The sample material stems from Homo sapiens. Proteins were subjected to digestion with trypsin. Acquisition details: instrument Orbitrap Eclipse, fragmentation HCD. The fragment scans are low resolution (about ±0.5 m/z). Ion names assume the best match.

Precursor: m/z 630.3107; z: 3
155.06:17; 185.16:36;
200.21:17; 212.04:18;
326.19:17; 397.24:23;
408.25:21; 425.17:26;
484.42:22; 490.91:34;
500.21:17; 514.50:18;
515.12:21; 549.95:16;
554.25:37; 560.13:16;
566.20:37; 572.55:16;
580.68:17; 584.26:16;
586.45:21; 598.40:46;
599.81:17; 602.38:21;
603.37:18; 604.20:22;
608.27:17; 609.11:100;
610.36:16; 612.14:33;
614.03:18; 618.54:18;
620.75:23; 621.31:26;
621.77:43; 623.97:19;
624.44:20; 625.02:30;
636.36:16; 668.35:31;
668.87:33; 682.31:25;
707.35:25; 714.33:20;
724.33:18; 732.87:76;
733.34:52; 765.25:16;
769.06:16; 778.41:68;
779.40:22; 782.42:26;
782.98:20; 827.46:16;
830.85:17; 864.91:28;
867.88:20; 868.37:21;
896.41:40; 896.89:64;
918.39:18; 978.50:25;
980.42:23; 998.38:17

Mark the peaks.
b2: 155.06
b3: 212.04
b4: 326.19
b5: 425.17
b11-H2O(2+): 490.91
b11(2+): 500.21
b6: 554.25
y17(3+): 598.40
p-H2O(3+): 624.44
y12(2+): 668.35
b8: 682.31
y5: 707.35
y13(2+): 732.87
y6: 778.41
y6 13C: 779.40
y14(2+): 782.42
y16(2+): 867.88
y17(2+): 896.89
y8: 978.50
b11-H2O: 980.42
b11: 998.38

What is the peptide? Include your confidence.
  PGGNVEGATQSLAEQM(ox)RK (99%)

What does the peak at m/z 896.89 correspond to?
The peak at m/z 896.89 comes from y17(2+), that is, the last 17 residues (GGNVEGATQSLAEQMRK), charge 2+.